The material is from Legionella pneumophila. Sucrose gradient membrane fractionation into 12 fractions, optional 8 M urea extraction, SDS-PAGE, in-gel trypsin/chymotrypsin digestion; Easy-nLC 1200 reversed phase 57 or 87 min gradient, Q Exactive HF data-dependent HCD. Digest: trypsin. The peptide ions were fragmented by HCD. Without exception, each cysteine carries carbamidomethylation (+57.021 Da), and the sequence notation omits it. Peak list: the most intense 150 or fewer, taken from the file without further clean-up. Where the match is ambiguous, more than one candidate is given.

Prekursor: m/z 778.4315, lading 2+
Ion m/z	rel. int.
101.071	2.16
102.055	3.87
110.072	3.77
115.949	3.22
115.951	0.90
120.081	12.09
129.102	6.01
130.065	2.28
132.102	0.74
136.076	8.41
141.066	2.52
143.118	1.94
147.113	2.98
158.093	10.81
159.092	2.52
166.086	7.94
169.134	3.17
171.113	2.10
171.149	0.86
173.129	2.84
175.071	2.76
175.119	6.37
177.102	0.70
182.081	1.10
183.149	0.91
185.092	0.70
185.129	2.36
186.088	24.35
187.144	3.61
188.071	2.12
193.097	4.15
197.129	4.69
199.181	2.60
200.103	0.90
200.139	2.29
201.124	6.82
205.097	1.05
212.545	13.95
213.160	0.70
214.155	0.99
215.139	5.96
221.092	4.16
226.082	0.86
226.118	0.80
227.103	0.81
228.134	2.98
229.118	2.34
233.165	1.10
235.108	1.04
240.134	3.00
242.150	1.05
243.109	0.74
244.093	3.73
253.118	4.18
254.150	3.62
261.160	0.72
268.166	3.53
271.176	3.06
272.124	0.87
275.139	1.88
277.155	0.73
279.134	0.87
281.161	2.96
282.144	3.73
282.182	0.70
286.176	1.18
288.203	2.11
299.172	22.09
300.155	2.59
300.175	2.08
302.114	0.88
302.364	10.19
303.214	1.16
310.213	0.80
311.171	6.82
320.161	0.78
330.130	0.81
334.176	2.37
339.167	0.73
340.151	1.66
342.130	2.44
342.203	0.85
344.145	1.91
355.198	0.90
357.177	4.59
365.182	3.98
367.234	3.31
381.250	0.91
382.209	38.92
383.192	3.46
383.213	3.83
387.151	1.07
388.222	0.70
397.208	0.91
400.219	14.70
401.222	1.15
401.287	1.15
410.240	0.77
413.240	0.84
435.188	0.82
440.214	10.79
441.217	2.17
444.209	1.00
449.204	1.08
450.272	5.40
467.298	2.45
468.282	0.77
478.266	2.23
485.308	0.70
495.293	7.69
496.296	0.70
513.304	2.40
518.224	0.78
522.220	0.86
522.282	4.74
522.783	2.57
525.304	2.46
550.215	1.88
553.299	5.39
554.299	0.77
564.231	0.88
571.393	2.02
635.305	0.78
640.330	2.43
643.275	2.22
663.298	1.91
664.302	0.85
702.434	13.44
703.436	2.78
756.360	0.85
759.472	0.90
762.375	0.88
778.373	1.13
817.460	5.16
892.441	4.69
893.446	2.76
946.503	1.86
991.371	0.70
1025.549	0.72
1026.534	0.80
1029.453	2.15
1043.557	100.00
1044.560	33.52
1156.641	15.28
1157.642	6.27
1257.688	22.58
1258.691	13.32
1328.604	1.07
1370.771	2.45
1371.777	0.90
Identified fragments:
y(1)	175.12
y(2)	288.20
y(3)	401.29
y(5)	571.39
y(6)	702.43
y(7)	817.46
y(8)	946.50
y(9)	1043.56
y(9)(2+)	522.28
y(10)	1156.64
y(11)	1257.69
y(12)	1370.77
b(2)	186.09
b(3)	299.17
b(4)	400.22
b(5)	513.30
y(9)-H2O	1025.55
y(9)-NH3	1026.53
b(3)-H2O	281.16
b(3)-NH3	282.14
b(4)-H2O	382.21
b(4)-NH3	383.19
b(5)-H2O	495.29
a(2)	158.09
a(3)	271.18
a(5)	485.31
internal-GL-CO	143.12
internal-GL	171.11
internal-AL	185.13
internal-LT-CO	187.14
internal-LT-H2O	197.13
internal-LT	215.14
internal-PE	227.10
internal-ALT-H2O	268.17
internal-ALT	286.18
internal-PED	342.13
internal-PEDMGL	643.28
imm(E)	102.06
b(3) M+1	300.18
b(4)-H2O M+1	383.21
b(4) M+1	401.22
b(5)-H2O M+1	496.30
y(9)(2+) M+1	522.78
y(6) M+1	703.44
y(9) M+1	1044.56
y(10) M+1	1157.64
y(11) M+1	1258.69
y(12) M+1	1371.78
ID: NALTLPEDMGLIIR (99%)
Formula: C68H118N18O21S; Explained intensity: 62%; Cleavages seen: 11 of 13; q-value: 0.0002; Observed mass: 1554.848 Da; Termini: one end was not made by the enzyme